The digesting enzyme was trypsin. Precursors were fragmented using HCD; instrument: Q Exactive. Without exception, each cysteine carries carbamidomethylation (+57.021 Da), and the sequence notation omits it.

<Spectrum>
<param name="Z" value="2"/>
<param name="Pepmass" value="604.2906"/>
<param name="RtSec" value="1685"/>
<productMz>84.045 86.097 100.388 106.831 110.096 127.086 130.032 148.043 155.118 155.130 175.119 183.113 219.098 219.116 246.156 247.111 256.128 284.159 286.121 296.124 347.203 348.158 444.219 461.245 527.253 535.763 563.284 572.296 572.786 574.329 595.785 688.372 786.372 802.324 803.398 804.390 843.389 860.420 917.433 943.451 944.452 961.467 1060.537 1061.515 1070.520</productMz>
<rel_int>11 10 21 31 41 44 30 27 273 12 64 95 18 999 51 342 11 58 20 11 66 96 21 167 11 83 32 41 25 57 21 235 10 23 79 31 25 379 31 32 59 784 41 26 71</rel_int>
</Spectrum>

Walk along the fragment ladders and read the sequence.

The neutral mass of the precursor (m/z 604.2906, 2+) is 1206.567 Da.

y series, C-terminal end first, starting from the mass of water plus a proton (19.018):
y1 175.119: +156.101 = R
y2 246.156: +71.037 = A
y3 347.203: +101.047 = T
y4 461.245: +114.042 = N
y5 574.329: +113.084 = L/I
y6 688.372: +114.043 = N
y7 803.398: +115.026 = D
y8 860.420: +57.022 = G
y9 961.467: +101.047 = T
y10 1060.537: +99.070 = V
Interval from the last y ion to the full peptide (MH+): 147.04 = M(+15.99)

b fragments, read from the N-terminus, starting with one proton (1.007):
b2 247.111: +246.104 = a gap consistent with M(+15.99) + V
b3 348.158: +101.047 = T

The peptide matched here is M[Oxidation]VTGDNINTAR; its mass is calculated as 1206.566 Da. The mass differences alone cannot distinguish L from I.

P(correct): 99%
Explained peaks:
- imm(L/I), 86.097
- y1, 175.119
- b2-CH4SO, 183.113
- a2, 219.116
- y2, 246.156
- b2, 247.111
- b3-CH4SO, 284.159
- y3, 347.203
- b3, 348.158
- y4-NH3, 444.219
- y4, 461.245
- y5, 574.329
- y6, 688.372
- y7-NH3, 786.372
- y7, 803.398
- y8-NH3, 843.389
- y8, 860.420
- y9-H2O, 943.451
- y9, 961.467
- y10, 1060.537